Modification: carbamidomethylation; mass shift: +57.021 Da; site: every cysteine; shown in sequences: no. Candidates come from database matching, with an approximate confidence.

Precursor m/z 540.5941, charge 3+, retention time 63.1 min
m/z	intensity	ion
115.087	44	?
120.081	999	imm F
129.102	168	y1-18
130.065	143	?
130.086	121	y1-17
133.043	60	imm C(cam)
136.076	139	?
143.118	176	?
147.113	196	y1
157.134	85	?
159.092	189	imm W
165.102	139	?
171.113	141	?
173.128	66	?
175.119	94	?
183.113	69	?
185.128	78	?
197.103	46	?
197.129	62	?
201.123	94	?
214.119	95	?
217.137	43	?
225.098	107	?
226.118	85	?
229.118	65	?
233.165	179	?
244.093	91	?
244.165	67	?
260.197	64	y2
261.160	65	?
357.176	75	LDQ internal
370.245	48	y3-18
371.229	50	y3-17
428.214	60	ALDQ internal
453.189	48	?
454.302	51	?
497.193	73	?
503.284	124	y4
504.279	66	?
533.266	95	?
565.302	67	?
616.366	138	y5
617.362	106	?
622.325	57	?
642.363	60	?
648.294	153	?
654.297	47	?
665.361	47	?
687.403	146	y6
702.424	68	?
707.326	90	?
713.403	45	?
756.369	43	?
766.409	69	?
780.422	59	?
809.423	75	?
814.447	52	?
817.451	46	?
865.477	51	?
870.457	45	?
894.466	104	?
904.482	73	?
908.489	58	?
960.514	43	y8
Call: FCSHQSWALDQIK (99%)
Chemical formula: C72H106N20O21S; Precursor mass error: +2.6 ppm; Matched intensity: 39%; Backbone bonds with an ion: 6 of 12; Protein match: Rho guanine nucleotide exchange factor (GEF) 1 (arhgef1, A0A8C4DE80); Location: 668-680; Measured neutral mass: 1618.760 Da

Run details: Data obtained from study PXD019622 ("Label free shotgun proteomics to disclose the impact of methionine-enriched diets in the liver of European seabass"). Origin (species): Dicentrarchus labrax. Sample details: material: liver; time: 85 days of feeding. Protease for the digest: trypsin. Instrument used: Q Exactive.